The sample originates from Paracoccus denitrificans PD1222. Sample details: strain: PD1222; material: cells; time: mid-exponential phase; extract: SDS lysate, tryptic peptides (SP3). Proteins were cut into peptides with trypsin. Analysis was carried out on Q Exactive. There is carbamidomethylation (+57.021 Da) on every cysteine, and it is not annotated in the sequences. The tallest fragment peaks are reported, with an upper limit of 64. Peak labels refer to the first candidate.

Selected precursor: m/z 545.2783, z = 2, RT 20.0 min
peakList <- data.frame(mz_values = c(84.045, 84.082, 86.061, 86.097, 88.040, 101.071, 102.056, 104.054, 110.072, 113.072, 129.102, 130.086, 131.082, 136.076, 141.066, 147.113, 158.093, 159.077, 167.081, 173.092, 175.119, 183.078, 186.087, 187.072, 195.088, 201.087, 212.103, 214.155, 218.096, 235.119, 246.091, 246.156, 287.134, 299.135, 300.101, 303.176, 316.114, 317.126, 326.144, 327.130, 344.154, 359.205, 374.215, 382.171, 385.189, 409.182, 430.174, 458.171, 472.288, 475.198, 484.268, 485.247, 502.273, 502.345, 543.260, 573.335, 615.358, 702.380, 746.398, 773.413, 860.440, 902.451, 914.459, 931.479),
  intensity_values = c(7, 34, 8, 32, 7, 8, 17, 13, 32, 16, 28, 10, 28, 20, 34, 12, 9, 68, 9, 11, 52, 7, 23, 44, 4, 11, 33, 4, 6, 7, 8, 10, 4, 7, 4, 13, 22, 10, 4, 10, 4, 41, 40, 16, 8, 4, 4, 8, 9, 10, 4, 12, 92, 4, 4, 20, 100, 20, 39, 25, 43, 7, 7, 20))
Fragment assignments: 175.119 -> y1 | 303.176 -> y2 | 374.215 -> y3 | 502.273 -> y4 | 615.358 -> y5 | 746.398 -> y6 | 860.440 -> y7 | 931.479 -> y8 | 159.077 -> b2 | 344.154 -> b4 | 475.198 -> b5 | 158.093 -> y1-NH3 | 485.247 -> y4-NH3 | 914.459 -> y8-NH3 | 141.066 -> b2-H2O | 212.103 -> b3-H2O | 326.144 -> b4-H2O | 327.130 -> b4-NH3 | 458.171 -> b5-NH3 | 131.082 -> a2 | 173.092 -> int(TA) | 186.087 -> int(AN) | 218.096 -> int(NM-CO) | 246.091 -> int(NM) | 287.134 -> int(TAN) | 317.126 -> int(ANM) | 84.045 -> immonium Q-NH3 | 86.097 -> immonium L/I | 101.071 -> immonium Q | 104.054 -> immonium M
Suggested sequence: GTANMIQAQR
Assignment confidence: confident, 99%
Modified residues: none | Cleavages seen: 8 of 9 | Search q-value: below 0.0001 | Observed mass: 1088.542 Da